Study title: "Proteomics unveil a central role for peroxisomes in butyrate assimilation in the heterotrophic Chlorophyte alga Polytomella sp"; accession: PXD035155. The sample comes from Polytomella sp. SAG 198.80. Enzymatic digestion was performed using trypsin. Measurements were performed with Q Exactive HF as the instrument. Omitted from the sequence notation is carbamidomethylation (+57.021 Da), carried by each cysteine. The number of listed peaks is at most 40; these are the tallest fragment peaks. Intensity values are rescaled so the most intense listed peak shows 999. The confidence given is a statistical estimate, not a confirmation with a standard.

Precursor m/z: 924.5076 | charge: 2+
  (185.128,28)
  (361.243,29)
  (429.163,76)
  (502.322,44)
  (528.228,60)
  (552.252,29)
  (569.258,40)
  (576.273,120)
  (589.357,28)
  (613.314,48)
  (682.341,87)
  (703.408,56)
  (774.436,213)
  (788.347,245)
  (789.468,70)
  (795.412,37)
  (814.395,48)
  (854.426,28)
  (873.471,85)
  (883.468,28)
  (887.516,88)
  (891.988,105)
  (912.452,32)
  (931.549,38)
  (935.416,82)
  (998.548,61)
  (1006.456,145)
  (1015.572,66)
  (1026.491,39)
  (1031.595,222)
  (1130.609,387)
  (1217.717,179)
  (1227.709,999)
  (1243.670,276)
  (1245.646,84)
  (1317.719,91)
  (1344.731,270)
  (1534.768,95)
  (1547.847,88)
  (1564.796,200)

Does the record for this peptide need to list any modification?
None to report.

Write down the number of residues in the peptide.
Residue count: 17.

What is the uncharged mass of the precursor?
Evaluating 2 × (m/z − 1.00728) gives 1847.001 Da.

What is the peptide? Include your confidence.
1. LAVGYTLDQIANDITLK [near certain]

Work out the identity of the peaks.
185.128 b2 | 361.243 y3 | 589.357 y5 | 703.408 y6 | 774.436 y7 | 887.516 y8 | 998.548 y9-NH3 | 1015.572 y9 | 1130.609 y10 | 1243.670 y11 | 1344.731 y12 | 1564.796 y14

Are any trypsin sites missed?
None were missed.